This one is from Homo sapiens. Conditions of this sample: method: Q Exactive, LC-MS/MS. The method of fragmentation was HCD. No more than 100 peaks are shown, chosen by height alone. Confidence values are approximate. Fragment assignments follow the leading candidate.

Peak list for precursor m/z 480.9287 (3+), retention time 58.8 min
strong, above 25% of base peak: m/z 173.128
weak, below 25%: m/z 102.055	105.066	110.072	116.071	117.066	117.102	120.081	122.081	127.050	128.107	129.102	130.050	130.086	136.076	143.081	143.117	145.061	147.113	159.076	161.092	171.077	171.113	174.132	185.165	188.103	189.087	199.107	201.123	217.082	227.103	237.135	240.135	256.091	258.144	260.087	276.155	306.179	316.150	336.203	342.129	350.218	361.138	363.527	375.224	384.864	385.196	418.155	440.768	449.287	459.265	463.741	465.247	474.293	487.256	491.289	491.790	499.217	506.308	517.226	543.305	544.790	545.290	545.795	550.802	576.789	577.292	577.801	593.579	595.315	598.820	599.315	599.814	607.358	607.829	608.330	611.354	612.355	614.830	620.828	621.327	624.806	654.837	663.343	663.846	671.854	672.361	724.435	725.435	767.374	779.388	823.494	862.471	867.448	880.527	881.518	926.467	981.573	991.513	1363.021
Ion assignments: 147.113 y1, 276.155 y2, 375.224 y3, 474.293 y4, 611.354 y5, 306.179 y5++, 724.435 y6, 880.527 y8, 440.768 y8++, 981.573 y9, 491.289 y9++, 620.828 y12++, 201.123 b2, 129.102 y1-H2O, 130.086 y1-NH3, 258.144 y2-H2O, 173.128 a2, 117.066 int. SG-CO, 127.050 int. SG-H2O, 145.061 int. SG, 159.076 int. TG, 189.087 int. DT-CO, 217.082 int. DT, 237.135 int. HV, 260.087 int. SGD, 336.203 int. HVV, 350.218 int. VIH, 361.138 int. SGDT, 449.287 int. VIHV, 465.247 int. HVVE, 102.055 E immonium, 110.072 H immonium, 174.132 a2 isotope, 491.790 y9++ isotope, 612.355 y5 isotope, 621.327 y12++ isotope, 725.435 y6 isotope
ID: SISGDTGVIHVVEK - high, 99%
Formula: C62H105N17O22 | Calculated monoisotopic mass: 1439.7620 Da | Intensity explained: 53% | From protein: Nicastrin (NCSTN, Q92542) | Protein positions: 65-78 | Precursor neutral mass: 1439.764 Da | Residues the ladder does not order: S1-I2, S3-D5, G7-V8